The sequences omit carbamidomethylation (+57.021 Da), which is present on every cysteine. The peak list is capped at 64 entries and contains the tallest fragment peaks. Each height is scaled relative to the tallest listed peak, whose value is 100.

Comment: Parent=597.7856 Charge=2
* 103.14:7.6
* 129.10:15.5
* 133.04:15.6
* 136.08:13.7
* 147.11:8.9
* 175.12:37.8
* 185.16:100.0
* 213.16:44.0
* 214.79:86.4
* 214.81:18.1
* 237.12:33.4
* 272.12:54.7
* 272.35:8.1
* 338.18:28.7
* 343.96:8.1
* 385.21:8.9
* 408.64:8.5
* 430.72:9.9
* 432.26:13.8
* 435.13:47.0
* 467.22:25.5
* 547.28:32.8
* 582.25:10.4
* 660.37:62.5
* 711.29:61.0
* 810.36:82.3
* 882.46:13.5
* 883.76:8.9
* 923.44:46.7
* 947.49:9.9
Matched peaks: 175.12 is y1 | 338.18 is y2 | 467.22 is y3 | 582.25 is y4 | 711.29 is y5 | 810.36 is y6 | 923.44 is y7 | 272.12 is b3 | 385.21 is b4 | 185.16 is internal-VL-CO | 213.16 is internal-VL | 136.08 is immonium Y
Sequence: GDVLVEDEYR - 99%
Mods: none; Chemical formula: C51H79N13O20; Bonds covered: 7 of 9; Precursor neutral mass: 1193.557 Da; Residues the ladder does not order: G1-V3

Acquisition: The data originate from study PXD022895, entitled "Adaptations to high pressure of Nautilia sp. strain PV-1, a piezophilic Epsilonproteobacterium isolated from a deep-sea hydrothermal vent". Sample: Nautilia sp. PV-1. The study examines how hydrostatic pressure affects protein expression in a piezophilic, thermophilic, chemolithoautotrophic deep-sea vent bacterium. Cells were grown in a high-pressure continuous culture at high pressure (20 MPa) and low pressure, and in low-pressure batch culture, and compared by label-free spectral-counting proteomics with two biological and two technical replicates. Sample details: strain: PV-1; material: cells; genome: NZ_CP026530. Proteins were proteolysed with trypsin. The instrument was Q Exactive HF.